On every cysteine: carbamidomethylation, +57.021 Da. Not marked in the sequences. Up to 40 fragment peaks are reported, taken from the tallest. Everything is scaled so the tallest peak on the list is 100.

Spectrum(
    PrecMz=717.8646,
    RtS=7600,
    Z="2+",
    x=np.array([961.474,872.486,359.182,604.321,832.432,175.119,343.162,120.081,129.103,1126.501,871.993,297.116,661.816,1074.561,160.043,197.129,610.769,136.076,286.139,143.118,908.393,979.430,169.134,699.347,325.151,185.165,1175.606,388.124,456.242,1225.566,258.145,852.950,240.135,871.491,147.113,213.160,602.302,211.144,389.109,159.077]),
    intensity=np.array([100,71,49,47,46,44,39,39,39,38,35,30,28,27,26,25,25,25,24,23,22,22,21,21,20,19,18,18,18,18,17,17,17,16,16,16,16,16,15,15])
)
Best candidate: TGTTIEIDGAVW(+15.99)R
How sure: leaning, 70%
Runners-up: none close
Observed mass: 1433.715 Da
Labelled peaks:
- b2, 159.077
- y1, 175.119
- int(IDG), 286.139
- b4-H2O, 343.162
- y2-H2O, 359.182
- b5-H2O, 456.242
- y5, 604.321
- y7, 832.432
- y8, 961.474
- y9, 1074.561
- y10, 1175.606

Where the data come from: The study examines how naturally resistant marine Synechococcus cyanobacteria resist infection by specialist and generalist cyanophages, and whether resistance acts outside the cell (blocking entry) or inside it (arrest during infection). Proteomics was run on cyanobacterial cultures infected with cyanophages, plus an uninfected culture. Experimental condition: organism: Synechococcus; treatment: cyanophage infection. The peptides come from proteins digested with trypsin. Acquisition: HCD on Q Exactive.